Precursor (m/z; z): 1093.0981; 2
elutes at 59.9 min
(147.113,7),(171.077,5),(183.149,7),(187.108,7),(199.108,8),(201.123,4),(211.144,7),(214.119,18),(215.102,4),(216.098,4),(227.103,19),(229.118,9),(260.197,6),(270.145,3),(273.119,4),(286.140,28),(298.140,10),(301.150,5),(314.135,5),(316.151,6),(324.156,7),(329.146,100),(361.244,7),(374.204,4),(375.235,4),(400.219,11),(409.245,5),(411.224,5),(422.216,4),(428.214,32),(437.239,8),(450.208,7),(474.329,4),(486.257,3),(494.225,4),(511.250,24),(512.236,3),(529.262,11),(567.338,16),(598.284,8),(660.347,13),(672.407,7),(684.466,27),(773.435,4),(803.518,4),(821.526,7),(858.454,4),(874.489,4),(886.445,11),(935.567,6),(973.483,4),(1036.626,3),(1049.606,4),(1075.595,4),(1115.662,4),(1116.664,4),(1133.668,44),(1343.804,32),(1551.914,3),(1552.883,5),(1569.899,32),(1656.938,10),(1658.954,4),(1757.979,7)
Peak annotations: 147.113 = y1; 183.149 = int(PL-28); 187.108 = int(DV-28); 199.108 = int(PT); 201.123 = int(VT); 211.144 = int(PL); 214.119 = b2; 215.102 = int(DV); 216.098 = int(TN); 227.103 = int(PE); 229.118 = int(LD); 260.197 = y2; 286.140 = int(TSP); 298.140 = int(DVT-18); 301.150 = a3; 314.135 = int(SPE); 316.151 = int(DVT); 324.156 = int(PEP); 329.146 = b3; 361.244 = y3; 400.219 = a4; 409.245 = int(PLPT); 428.214 = b4; 437.239 = int(PEPL); 450.208 = int(PTNH); 474.329 = y4; 511.250 = b5-18; 529.262 = b5; 567.338 = y10^2+; 598.284 = b6-18; 660.347 = int(PLPTNH); 672.407 = y12^2+; 684.466 = y6; 803.518 = y7-18; 821.526 = y7; 935.567 = y8; 1115.662 = y10-18; 1116.664 = y10-18 isotope; 1133.668 = y10; 1343.804 = y12; 1552.883 = y14-17; 1569.899 = y14; 1656.938 = y15; 1757.979 = y16
Peptide: [+43.0058]-GLDVTSPEPLPTNHPLLTLK
Confidence: 0.99
Modifications: carbamylation on the N-terminus
Chemical formula: C98H161N25O31
Calculated monoisotopic mass: 2184.1790 Da
Share of listed intensity explained: 87%
Cleavages seen: 14 of 19
Protein: Glyoxylate reductase/hydroxypyruvate reductase (GRHPR, Q9UBQ7)
Position in protein: 267-286
Protein's organism: Homo sapiens
Precursor neutral mass: 2184.182 Da

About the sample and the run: organism=Homo sapiens. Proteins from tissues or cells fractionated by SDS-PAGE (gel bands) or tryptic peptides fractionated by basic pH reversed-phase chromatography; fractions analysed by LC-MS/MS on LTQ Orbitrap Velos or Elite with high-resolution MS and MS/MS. Experimental condition: clinical group: histologically normal; time: adult; material: monocytes; extract: basic reversed-phase peptide fractionation; method: basic reversed-phase fractionation, LTQ Orbitrap Elite; fraction: 20. The fragmentation method was HCD.